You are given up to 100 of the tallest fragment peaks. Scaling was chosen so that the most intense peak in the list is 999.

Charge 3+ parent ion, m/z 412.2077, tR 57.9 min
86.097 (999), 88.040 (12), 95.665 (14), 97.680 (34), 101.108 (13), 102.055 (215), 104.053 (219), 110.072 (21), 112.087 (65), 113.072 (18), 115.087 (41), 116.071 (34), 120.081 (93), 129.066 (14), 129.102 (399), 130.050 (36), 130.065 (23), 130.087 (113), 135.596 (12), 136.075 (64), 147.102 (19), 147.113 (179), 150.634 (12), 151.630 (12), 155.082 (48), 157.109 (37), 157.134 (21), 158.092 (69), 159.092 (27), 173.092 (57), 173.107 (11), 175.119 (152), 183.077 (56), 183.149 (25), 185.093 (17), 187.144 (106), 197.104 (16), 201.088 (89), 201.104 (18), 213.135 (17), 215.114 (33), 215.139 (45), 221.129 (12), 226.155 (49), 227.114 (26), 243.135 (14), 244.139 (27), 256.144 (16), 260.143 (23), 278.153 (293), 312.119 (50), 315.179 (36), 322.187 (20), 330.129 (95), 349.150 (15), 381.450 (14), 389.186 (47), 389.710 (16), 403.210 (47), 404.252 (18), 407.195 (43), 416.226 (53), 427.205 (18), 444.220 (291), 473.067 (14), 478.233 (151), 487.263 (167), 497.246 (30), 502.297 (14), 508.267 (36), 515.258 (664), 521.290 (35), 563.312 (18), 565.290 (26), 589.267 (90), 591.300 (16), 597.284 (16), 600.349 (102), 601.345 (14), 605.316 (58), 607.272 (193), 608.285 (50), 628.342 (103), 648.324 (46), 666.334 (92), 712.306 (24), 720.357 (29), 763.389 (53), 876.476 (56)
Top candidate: SRAEAIEAEMK
Probability correct: 0.99
Modifications: none; Formula: C50H87N15O19S; Monoisotopic mass: 1233.6023 Da; Error: -0.9 ppm; Bonds covered: 9 of 10; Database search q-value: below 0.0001; Protein match: Uncharacterized protein (LtaPh_0503500, A0A640K7X8); Protein positions: 114-124; Stretches of unproven order: S1-R2
Peaks accounted for:
mz,ion
86.097,imm L/I
101.108,imm K
102.055,imm E
104.053,imm M
112.087,imm R-NH3
129.102,y1-H2O
130.087,y1-NH3
147.113,y1
158.092,b3^2+
173.092,internal AE-CO
183.077,internal AE-H2O
201.088,internal AE
215.139,internal IE-CO
227.114,b2-NH3
243.135,internal IE
244.139,b2
260.143,y2-H2O
278.153,y2
312.119,internal EAE-H2O
315.179,b3
330.129,internal EAE
389.186,y3-H2O
407.195,y3
416.226,a4
444.220,b4
478.233,y4
487.263,a5
497.246,b5-H2O
515.258,b5
565.290,y10-H2O^2+
589.267,y5-H2O
600.349,a6
607.272,y5
628.342,b6
720.357,y6

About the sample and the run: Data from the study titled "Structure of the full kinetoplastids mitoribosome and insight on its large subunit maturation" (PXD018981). The study's record names Leishmania tarentolae and Trypanosoma cruzi cruzi. Protease for the digest: trypsin. The peptides were measured on Q Exactive.